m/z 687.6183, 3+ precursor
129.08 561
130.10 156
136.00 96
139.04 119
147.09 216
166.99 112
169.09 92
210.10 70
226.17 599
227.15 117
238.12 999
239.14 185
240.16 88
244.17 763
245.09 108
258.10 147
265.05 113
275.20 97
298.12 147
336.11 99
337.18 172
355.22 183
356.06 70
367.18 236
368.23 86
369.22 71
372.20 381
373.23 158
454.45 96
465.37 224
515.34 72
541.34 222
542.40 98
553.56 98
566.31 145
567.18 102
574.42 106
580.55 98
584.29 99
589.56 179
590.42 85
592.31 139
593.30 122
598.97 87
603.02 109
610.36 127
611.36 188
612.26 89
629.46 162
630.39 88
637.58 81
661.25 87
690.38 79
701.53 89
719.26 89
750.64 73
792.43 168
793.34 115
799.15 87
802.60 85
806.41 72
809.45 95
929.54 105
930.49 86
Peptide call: S(+79.97)PAEPKS(+79.97)PAEAKS(+79.97)PAEPK
Conf.: very high
Mods: phosphorylation on S1, phosphorylation on S7 and phosphorylation on S13 | Molecular formula: C79H132N21O37P3 | Calculated mass: 2059.8306 Da | Error: +1.2 ppm | Matched intensity: 50% | Bond coverage: 10 of 17 | Protein's organism: Mus musculus | Neutral mass: 2059.833 Da | Residues whose order the peaks leave open: S1-P2, K6-S7, P8-E10, A11-S13, P14-A15
Marked peaks: [(129.08, "y1-H2O"), (147.09, "y1"), (226.17, "y2-H2O"), (238.12, "b3-H3PO4"), (244.17, "y2"), (265.05, "b2"), (336.11, "b3"), (355.22, "y3-H2O"), (367.18, "b4-H3PO4"), (368.23, "b4-H3PO4 iso1"), (373.23, "y3"), (454.45, "y8^2"), (541.34, "y5"), (542.40, "y5 iso1"), (592.31, "b6-H3PO4"), (603.02, "y11^2"), (610.36, "y6-H3PO4"), (701.53, "y13-H3PO4^2"), (750.64, "y13^2"), (799.15, "y14^2"), (809.45, "y8-H3PO4 or b14^2")]

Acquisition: Taxonomy: Mus musculus. Measurements were performed with Orbitrap Fusion Lumos as the instrument. Fragment masses are of low resolution, good to about 0.5 m/z.